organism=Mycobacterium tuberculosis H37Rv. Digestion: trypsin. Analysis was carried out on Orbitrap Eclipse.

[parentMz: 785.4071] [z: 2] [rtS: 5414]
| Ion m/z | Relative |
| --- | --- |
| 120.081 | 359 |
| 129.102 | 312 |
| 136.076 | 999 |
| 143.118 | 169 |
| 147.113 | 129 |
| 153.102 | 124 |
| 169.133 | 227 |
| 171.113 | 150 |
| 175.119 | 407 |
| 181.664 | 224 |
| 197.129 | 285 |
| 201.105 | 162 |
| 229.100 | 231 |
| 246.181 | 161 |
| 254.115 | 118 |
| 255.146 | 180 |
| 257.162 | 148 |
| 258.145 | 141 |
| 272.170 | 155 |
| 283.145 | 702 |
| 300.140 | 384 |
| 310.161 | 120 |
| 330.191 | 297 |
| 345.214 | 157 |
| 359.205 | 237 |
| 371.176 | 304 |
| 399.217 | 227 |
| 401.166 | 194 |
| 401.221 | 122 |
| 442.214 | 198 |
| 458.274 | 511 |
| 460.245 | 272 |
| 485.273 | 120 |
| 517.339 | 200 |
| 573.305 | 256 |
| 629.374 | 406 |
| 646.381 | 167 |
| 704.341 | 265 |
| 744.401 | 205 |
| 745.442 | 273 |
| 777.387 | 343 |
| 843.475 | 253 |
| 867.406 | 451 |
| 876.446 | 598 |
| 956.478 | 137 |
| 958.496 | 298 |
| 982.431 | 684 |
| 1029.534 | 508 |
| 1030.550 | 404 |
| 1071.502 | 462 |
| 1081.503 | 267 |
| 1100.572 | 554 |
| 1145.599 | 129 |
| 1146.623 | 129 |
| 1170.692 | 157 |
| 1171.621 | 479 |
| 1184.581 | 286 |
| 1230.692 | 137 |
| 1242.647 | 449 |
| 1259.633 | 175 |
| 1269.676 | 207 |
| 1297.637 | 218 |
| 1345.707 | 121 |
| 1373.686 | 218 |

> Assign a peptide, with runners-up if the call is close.
#1 VPMAAAADVDAAVAAAR (prob. 99%)

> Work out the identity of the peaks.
[(169.133, "a2"), (175.119, "y1"), (197.129, "b2"), (300.140, "internal PMA"), (310.161, "b3-H2O"), (371.176, "internal PMAA"), (401.166, "internal ADVD"), (442.214, "internal PMAAA"), (629.374, "y7"), (744.401, "y8"), (843.475, "y9"), (958.496, "y10"), (1029.534, "y11"), (1100.572, "y12"), (1242.647, "y14"), (1373.686, "y15")]
Likely interfering peptide: KAGEVEYVPSSEVDYMDVSPR (3+, m/z 786.37): b3 257.162, y2 272.170, y3 359.205, y4 458.274, b5 485.273, y6 704.341, y7 867.406, b8 876.446, y8 982.431, y9 1081.503